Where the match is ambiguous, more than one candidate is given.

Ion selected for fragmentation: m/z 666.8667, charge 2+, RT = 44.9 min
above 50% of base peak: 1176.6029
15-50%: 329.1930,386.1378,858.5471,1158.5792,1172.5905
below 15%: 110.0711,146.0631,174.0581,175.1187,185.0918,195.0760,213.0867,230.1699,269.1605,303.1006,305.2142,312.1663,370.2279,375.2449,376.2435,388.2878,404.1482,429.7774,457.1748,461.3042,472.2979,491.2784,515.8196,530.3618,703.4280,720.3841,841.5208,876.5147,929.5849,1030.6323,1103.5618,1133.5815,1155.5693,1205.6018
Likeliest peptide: (ac)-METAPK(tmtpro)PGR
Chance of being right: 0.99
Modifications: acetylation on the N-terminus and a TMTpro tag on K6 | Monoisotopic mass: 1331.7192 Da | Precursor error: -0.3 ppm | Explained intensity: 35% | Backbone bonds with an ion: 6 of 8 | Taxon: Mus musculus | Order taken from the database: P5-K6, P7-G8
Peak assignments:
a1+: 146.0631
b1+: 174.0581
y1+: 175.1187
b2+: 303.1006
cleaved tag: 305.2142
y3-NH3+: 312.1663
y3+: 329.1930
b3-H2O+: 386.1378
b3+: 404.1482
y5++: 429.7774
b4-H2O+: 457.1748
y7++: 515.8196
y5-NH3+: 841.5208
y5+: 858.5471
y6+: 929.5849
y7+: 1030.6323

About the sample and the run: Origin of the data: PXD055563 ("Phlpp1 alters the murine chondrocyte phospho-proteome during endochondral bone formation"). The material is from Mus musculus. Sample details: material: chondrocytes; extract: total protein (unenriched); fraction: 07. The digesting enzyme was trypsin. The spectra were recorded on Orbitrap Fusion Lumos.